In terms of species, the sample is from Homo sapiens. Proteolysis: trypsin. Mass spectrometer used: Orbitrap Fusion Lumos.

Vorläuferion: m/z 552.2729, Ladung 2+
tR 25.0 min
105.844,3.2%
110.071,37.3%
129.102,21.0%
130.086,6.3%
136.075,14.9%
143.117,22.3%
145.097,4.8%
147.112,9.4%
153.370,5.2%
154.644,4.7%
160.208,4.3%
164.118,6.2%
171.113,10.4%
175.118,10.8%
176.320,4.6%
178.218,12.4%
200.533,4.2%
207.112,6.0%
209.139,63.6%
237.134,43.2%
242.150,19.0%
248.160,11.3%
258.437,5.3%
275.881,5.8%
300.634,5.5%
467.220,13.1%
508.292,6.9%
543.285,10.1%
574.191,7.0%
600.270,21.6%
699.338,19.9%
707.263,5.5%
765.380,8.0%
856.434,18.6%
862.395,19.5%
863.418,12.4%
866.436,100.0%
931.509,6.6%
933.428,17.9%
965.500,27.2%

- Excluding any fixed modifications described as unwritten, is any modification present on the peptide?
  Yes. Modification list: carbamidomethylation on C6.

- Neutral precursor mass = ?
  By the relation M = (m/z − 1.00728) × 2, M is 1102.531 Da.

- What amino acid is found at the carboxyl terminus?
  R, arginine.

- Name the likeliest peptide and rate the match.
  GLAYVC(+57.02)HQR
Conf.: 99%

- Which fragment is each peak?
  - Imm-H, 110.07
- Imm-Y, 136.08
- a2+, 143.12
- b2+, 171.11
- y1+, 175.12
- b3+, 242.15
- y4++, 300.63
- y7++, 467.22
- y4+, 600.27
- y5+, 699.34
- y6+, 862.40
- y7+, 933.43

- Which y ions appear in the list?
  y1, y4, y5, y6 and y7.

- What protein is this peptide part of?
  Glutamine--tRNA ligase (QARS1, P47897), residues 353 to 361.

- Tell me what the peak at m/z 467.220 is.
  Ion: y7++. m/z: 467.220. Corresponds to the last 7 residues (AYVCHQR), charge 2+.